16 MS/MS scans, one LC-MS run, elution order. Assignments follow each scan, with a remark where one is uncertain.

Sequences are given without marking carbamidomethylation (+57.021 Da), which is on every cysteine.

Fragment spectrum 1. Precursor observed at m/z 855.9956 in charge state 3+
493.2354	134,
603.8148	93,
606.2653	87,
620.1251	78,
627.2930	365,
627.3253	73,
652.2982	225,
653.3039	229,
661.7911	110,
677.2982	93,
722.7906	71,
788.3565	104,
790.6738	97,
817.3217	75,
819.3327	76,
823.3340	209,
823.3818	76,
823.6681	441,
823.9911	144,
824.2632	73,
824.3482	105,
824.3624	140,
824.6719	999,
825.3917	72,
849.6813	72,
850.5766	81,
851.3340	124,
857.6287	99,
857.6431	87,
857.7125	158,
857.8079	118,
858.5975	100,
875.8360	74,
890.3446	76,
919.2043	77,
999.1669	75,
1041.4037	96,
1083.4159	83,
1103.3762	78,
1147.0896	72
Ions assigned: 788.3565 (y8) | 606.2653 (y11 2+ +KS[Phospho]K) | 875.8360 (y15 2+) | 1083.4159 (y19 2+) | 1103.3762 (b20 2+) | 493.2354 (y10-H3PO4 2+) | 661.7911 (y12-H2O 2+) | 823.3340 (precursor-H3PO4 3+) | 823.6681 (precursor-H3PO4 3+ isotope)
Assignment: AAEEQGDDQDS[Phospho]EKS[Phospho]KPAGSDGER
Confidence in the match: more likely than not
Not ruled out: AAEEQGDDQDSEKS[Phospho]KPAGS[Phospho]DGER [less likely]
Too few site-determining ions to place the modification firmly.

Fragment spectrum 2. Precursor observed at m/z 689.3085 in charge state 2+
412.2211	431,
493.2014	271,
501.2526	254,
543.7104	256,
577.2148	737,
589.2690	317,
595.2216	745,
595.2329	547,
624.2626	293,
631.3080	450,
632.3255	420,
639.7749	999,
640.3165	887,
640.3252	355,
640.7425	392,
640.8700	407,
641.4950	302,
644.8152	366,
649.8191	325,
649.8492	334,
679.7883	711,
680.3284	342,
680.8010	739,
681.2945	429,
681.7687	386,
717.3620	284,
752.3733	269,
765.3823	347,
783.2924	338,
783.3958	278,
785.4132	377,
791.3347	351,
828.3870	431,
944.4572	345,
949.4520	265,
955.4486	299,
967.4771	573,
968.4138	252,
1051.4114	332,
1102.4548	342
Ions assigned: 783.3958 (y7) | 967.4771 (y9 +PS) | 595.2216 (b5) | 1102.4548 (b10) | 765.3823 (y7-H2O) | 949.4520 (y9-H2O) | 577.2148 (b5-H2O) | 640.3165 (precursor-H3PO4 2+) | 680.8010 (precursor-NH3 2+)
Assignment: RSS[Phospho]PSPPPSEEK
Confidence in the match: more likely than not
Not ruled out: RS[Phospho]SPSPPPSEEK [less likely]
Too few site-determining ions to place the modification firmly.

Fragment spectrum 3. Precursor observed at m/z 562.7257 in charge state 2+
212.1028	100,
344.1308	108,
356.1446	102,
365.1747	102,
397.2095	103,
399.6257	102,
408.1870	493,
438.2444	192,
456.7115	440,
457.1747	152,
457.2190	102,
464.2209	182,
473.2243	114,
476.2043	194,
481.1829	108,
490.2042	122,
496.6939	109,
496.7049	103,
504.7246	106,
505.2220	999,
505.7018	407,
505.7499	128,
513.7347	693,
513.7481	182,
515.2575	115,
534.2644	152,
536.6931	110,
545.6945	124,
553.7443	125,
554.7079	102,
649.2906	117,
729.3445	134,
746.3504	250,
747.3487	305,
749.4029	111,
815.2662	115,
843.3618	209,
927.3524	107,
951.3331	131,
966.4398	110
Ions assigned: 397.2095 (y3 +SYK) | 534.2644 (y4 +H) | 649.2906 (y5 +D) | 746.3504 (y6 +P) | 457.1747 (y7 2+ +S[Phospho]) | 505.7018 (y8 2+ +P) | 212.1028 (b2 +NP) | 815.2662 (b7) | 408.1870 (y7-H3PO4 2+) | 456.7115 (y8-H3PO4 2+) | 496.6939 (y8-H2O 2+) | 399.6257 (b7-NH3 2+) | 513.7347 (precursor-H3PO4 2+)
Assignment: NPS[Phospho]PDHSYK
Confidence in the match: almost certain
Not ruled out: -

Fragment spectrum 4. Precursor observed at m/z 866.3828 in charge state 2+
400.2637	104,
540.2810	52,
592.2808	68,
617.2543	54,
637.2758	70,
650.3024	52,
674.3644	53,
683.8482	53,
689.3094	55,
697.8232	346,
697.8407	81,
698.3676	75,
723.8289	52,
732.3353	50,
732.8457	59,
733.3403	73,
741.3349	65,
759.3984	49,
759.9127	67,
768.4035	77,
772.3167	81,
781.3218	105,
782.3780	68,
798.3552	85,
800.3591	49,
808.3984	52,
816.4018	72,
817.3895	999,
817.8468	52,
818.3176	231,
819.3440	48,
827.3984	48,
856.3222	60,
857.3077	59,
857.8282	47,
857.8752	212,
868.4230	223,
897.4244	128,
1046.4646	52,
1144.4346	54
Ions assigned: 400.2637 (y3 +PKR) | 741.3349 (y6 +SSS[Phospho]) | 798.3552 (y7 +G) | 897.4244 (y8 +V) | 697.8232 (y13 2+) | 781.3218 (y14 2+ +S[Phospho]) | 637.2758 (y5-NH3) | 689.3094 (y13-NH3 2+) | 732.3353 (y14-H3PO4 2+) | 772.3167 (y14-H2O 2+) | 818.3176 (b8-NH3) | 817.3895 (precursor-H3PO4 2+) | 857.8752 (precursor-NH3 2+)
Assignment: VAS[Phospho]PSQGQVGSSS[Phospho]PKR
Confidence in the match: more likely than not
Not ruled out: VAS[Phospho]PSQGQVGSS[Phospho]SPKR [less likely]; VAS[Phospho]PSQGQVGS[Phospho]SSPKR [less likely]
Too few site-determining ions to place the modification firmly.

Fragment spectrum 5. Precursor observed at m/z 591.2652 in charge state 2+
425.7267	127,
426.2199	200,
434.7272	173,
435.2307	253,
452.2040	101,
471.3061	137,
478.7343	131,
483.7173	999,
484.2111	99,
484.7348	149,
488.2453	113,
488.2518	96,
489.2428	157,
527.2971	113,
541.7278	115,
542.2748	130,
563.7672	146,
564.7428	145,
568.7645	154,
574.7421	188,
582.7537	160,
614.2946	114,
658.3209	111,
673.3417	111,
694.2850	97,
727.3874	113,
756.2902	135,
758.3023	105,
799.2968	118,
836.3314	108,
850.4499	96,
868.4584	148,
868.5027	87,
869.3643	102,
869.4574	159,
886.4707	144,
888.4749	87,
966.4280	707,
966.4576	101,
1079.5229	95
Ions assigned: 488.2453 (y4) | 756.2902 (y6 +TS[Phospho]) | 966.4280 (y8 +PL) | 483.7173 (y8 2+) | 694.2850 (b6) | 868.4584 (y8-H3PO4) | 434.7272 (y8-H3PO4 2+) | 542.2748 (precursor-H3PO4 2+) | 582.7537 (precursor-NH3 2+) | 869.4574 (y8-H3PO4 isotope)
Assignment: SQPLTS[Phospho]PESR
Confidence in the match: more likely than not
Not ruled out: SQPLT[Phospho]SPESR [less likely]
Too few site-determining ions to place the modification firmly.

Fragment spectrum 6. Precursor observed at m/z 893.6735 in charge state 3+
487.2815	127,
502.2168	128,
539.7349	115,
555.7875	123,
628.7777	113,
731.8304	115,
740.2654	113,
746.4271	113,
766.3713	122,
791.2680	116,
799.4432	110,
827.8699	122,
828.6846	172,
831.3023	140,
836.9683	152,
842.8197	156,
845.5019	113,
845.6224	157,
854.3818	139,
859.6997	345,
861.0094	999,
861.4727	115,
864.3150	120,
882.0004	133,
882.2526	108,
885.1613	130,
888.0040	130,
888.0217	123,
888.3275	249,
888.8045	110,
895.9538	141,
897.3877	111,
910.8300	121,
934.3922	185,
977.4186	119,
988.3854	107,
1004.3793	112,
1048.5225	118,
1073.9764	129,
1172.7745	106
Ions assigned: nothing assigned
Assignment: no confident match

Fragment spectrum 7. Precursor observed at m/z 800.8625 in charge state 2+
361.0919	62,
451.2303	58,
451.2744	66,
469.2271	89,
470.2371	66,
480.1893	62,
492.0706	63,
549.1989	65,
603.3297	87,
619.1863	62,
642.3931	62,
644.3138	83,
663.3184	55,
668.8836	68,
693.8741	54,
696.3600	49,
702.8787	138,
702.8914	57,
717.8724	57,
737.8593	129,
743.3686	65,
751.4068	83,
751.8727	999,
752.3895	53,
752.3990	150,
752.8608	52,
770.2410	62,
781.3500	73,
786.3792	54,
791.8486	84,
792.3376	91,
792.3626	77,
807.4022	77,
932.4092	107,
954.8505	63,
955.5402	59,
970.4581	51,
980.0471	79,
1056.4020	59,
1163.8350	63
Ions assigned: 781.3500 (y6) | 469.2271 (y7 2+ +R) | 480.1893 (b5) | 549.1989 (b6-H2O) | 751.8727 (precursor-H3PO4 2+) | 791.8486 (precursor-H2O 2+) | 792.3376 (precursor-NH3 2+)
Assignment: S[Phospho]IGAASPRPQS[Phospho]LEK
Confidence in the match: less likely
Not ruled out: SIGAAS[Phospho]PRPQS[Phospho]LEK [less likely]; S[Phospho]IGAAS[Phospho]PRPQSLEK [less likely]
Too few site-determining ions to place the modification firmly.

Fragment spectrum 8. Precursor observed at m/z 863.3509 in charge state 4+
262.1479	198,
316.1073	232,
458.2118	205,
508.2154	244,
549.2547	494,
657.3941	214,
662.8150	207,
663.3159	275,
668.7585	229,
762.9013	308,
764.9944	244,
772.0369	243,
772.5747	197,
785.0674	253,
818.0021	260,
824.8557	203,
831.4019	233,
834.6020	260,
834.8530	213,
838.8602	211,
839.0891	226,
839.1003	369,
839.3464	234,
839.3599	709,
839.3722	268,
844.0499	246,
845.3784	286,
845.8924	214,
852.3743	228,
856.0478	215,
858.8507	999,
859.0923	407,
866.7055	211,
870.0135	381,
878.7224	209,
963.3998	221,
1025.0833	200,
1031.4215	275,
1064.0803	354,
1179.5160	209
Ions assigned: 262.1479 (y2 +SR) | 1031.4215 (y17-H2O 2+) | 838.8602 (precursor-H3PO4 4+) | 858.8507 (precursor-H2O 4+) | 859.0923 (precursor-NH3 4+)
Assignment: EGEAAGGDHETESTSDKETDIDDRY[Phospho]GDLDSR
Confidence in the match: less likely
Not ruled out: EGEAAGGDHETES[Phospho]TSDKETDIDDRYGDLDSR [less likely]; EGEAAGGDHETESTS[Phospho]DKETDIDDRYGDLDSR [less likely]; EGEAAGGDHET[Phospho]ESTSDKETDIDDRYGDLDSR [less likely]
Too few site-determining ions to place the modification firmly.

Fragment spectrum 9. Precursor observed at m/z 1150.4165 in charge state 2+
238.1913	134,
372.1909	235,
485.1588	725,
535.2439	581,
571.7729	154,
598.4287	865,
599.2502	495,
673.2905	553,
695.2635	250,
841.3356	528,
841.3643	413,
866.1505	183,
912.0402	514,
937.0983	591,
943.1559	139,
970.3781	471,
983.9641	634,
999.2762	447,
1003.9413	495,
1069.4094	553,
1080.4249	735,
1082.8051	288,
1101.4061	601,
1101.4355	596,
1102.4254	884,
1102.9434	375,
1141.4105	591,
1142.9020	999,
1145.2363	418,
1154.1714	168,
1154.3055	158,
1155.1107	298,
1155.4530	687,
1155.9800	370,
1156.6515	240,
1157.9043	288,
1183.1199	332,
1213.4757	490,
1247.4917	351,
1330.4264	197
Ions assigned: 841.3356 (y6) | 970.3781 (y7 +E) | 1213.4757 (y10 +GGE) | 1330.4264 (b14) | 673.2905 (b8-H3PO4) | 1101.4355 (precursor-H3PO4 2+) | 1141.4105 (precursor-H2O 2+)
Assignment: GSDSSLS[Phospho]GNSDGGEEFCEEEK
Confidence in the match: less likely
Not ruled out: GSDSS[Phospho]LSGNSDGGEEFCEEEK [less likely]; GSDS[Phospho]SLSGNSDGGEEFCEEEK [less likely]
Too few site-determining ions to place the modification firmly.

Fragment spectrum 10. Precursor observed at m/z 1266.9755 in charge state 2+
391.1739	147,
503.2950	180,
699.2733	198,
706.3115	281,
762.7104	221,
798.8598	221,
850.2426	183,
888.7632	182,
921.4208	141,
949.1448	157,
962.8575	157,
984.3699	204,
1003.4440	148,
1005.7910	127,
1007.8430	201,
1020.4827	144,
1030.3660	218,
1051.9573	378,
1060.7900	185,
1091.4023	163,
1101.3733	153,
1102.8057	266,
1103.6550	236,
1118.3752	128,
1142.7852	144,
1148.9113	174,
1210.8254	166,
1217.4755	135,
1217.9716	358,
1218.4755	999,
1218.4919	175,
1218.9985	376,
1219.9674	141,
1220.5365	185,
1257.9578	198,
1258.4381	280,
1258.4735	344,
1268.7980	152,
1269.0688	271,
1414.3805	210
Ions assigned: 1414.3805 (y11) | 706.3115 (b6) | 921.4208 (b8 +NT) | 1020.4827 (b9 +V) | 1003.4440 (b9-NH3) | 1217.9716 (precursor-H3PO4 2+) | 1257.9578 (precursor-H2O 2+) | 1258.4381 (precursor-NH3 2+) | 1218.4755 (precursor-H3PO4 2+ isotope)
Assignment: NNVTNYNTVVETNS[Phospho]DS[Phospho]DDEDK
Confidence in the match: less likely
Not ruled out: NNVTNYNTVVET[Phospho]NSDS[Phospho]DDEDK [less likely]; NNVTNYNTVVET[Phospho]NS[Phospho]DSDDEDK [less likely]
Too few site-determining ions to place the modification firmly.

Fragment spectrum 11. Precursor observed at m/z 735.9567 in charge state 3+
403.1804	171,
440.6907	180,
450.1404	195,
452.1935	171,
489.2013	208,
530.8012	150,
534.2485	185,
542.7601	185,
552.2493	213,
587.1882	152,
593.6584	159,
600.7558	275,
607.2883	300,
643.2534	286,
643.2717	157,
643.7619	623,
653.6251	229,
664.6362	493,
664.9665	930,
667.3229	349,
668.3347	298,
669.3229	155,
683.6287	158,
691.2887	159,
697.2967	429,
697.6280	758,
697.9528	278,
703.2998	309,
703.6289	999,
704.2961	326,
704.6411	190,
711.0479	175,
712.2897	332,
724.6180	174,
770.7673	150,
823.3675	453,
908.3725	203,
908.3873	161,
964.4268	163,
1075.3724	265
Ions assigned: 607.2883 (y5) | 908.3725 (y8 +GDE) | 1075.3724 (y9 +S[Phospho]) | 643.2534 (y11 2+ +PL) | 667.3229 (b6) | 489.2013 (y9-H3PO4 2+) | 823.3675 (b8-H3PO4) | 600.7558 (b11-H3PO4 2+) | 703.2998 (precursor-H3PO4 3+)
Assignment: HNSNITSS[Phospho]PLS[Phospho]GDENNMTK
Confidence in the match: about even
Not ruled out: HNSNITS[Phospho]SPLS[Phospho]GDENNMTK [less likely]
Too few site-determining ions to place the modification firmly.

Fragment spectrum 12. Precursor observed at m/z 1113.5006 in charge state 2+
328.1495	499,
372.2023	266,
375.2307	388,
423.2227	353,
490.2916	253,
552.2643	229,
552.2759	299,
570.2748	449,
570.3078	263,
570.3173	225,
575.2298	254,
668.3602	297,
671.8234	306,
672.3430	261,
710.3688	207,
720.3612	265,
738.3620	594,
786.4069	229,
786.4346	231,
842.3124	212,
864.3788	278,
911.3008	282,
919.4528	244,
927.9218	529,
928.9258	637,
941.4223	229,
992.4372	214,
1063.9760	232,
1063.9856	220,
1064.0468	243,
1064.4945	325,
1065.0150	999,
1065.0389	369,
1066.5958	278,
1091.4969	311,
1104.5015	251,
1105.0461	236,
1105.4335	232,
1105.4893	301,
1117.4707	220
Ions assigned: 375.2307 (y3 +SLR) | 786.4069 (y7) | 927.9218 (y17 2+) | 992.4372 (y18 2+ +E) | 570.2748 (b5) | 738.3620 (b7 +PA) | 552.2643 (b5-H2O) | 720.3612 (b7-H2O) | 710.3688 (a7) | 1064.4945 (precursor-H3PO4 2+) | 1104.5015 (precursor-H2O 2+) | 328.1495 (internal EPT)
Assignment: LEEPTPAPSTSYS[Phospho]PQADSLR
Confidence in the match: more likely than not
Not ruled out: LEEPTPAPSTS[Phospho]YSPQADSLR [less likely]
Too few site-determining ions to place the modification firmly.

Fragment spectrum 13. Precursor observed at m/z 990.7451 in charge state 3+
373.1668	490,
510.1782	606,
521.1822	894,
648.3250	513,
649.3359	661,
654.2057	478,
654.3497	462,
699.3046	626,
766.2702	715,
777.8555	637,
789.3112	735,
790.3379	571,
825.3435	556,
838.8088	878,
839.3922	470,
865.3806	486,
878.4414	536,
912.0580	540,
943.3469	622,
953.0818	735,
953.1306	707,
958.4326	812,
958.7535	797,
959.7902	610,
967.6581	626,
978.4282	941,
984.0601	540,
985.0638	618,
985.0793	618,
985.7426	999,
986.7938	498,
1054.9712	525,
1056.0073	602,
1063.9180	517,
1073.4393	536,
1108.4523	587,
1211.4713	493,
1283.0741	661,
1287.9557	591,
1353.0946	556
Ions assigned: 648.3250 (y11 2+) | 943.3469 (b16 2+) | 1211.4713 (b20 2+) | 789.3112 (b14-H3PO4 2+) | 985.0638 (precursor-NH3 3+)
Assignment: LSEERTEDTDCDGS[Phospho]PLPEYFTEATK
Confidence in the match: less likely
Not ruled out: LS[Phospho]EERTEDTDCDGSPLPEYFTEATK [less likely]; LSEERTEDT[Phospho]DCDGSPLPEYFTEATK [less likely]; LSEERT[Phospho]EDTDCDGSPLPEYFTEATK [less likely]
Too few site-determining ions to place the modification firmly.

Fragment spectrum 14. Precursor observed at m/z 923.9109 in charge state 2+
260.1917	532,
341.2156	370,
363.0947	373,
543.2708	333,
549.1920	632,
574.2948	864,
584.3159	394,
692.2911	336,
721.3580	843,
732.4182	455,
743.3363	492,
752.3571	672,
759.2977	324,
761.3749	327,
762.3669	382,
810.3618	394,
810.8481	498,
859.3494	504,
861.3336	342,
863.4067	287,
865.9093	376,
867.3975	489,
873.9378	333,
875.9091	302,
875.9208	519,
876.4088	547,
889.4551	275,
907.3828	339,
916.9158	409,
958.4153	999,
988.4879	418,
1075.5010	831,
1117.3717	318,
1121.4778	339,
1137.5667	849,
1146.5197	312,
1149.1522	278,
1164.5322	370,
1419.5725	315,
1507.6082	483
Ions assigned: 859.3494 (y7) | 958.4153 (y8 +V) | 1419.5725 (y12) | 810.3618 (y14 2+ +LS) | 341.2156 (b3 +NLL) | 543.2708 (b5 +SD) | 988.4879 (b9) | 1075.5010 (b10 +S) | 761.3749 (y7-H3PO4) | 363.0947 (internal SDC)
Assignment: NLLSDCSVVSTS[Phospho]LEDK
Confidence in the match: about even
Not ruled out: NLLSDCSVVST[Phospho]SLEDK [less likely]; NLLSDCSVVS[Phospho]TSLEDK [less likely]
Too few site-determining ions to place the modification firmly.

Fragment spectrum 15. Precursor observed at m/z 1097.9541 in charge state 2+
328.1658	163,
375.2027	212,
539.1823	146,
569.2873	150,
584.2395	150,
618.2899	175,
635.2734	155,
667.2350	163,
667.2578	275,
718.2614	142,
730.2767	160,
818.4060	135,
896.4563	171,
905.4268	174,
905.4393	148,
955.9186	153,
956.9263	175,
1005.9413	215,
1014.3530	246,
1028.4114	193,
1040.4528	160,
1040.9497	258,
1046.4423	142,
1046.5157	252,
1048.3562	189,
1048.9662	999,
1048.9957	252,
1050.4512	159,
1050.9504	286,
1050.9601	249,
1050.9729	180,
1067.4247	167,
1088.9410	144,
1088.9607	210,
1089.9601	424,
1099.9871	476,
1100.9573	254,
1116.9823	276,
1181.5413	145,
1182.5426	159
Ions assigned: 375.2027 (y3 +MPK) | 618.2899 (y5 +QD) | 818.4060 (y7 +SL) | 905.4393 (y8 +S) | 1181.5413 (y10 +EF) | 539.1823 (b5) | 667.2350 (b6 +Q) | 1014.3530 (b9 +SEM) | 955.9186 (y17-H3PO4 2+) | 1048.9662 (precursor-H3PO4 2+) | 1088.9410 (precursor-H2O 2+) | 1182.5426 (y10 isotope)
Assignment: SVAS[Phospho]NQSEMEFSSLQDMPK
Confidence in the match: about even
Not ruled out: S[Phospho]VASNQSEMEFSSLQDMPK [less likely]; SVASNQS[Phospho]EMEFSSLQDMPK [less likely]
Too few site-determining ions to place the modification firmly.

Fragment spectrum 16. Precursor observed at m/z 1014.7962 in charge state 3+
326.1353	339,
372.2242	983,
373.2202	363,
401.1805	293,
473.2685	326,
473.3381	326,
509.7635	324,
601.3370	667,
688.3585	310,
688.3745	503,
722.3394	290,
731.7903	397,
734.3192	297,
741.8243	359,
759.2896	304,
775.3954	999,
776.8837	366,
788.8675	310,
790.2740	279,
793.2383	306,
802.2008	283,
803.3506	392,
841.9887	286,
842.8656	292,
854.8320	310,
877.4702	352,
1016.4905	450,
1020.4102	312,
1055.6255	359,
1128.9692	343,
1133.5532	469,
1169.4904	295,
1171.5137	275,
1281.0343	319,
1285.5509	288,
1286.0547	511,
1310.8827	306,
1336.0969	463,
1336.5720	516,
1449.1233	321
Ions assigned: 372.2242 (y3 +PQK) | 473.2685 (y4 +T) | 601.3370 (y5 +Q) | 688.3585 (y6 +S) | 775.3954 (y7 +S) | 788.8675 (y14 2+) | 1336.5720 (y23 2+) | 1285.5509 (b22 2+) | 1336.0969 (b23 2+ +T) | 1169.4904 (b20-NH3 2+) | 1286.0547 (b22 2+ isotope)
Assignment: IEKLS[Phospho]DDEEVDITDEVDELSSQTPQK
Confidence in the match: highly likely
Not ruled out: IEKLSDDEEVDIT[Phospho]DEVDELSSQTPQK [less likely]
Too few site-determining ions to place the modification firmly.

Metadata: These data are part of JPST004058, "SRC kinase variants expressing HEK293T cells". The sample was sourced from Homo sapiens. Recorded for this sample: strain: HEK293T; material: cell lysate; extract: TiO2 phosphopeptide enrichment; genotype: GFP only (control). Peptides were generated by digestion with trypsin.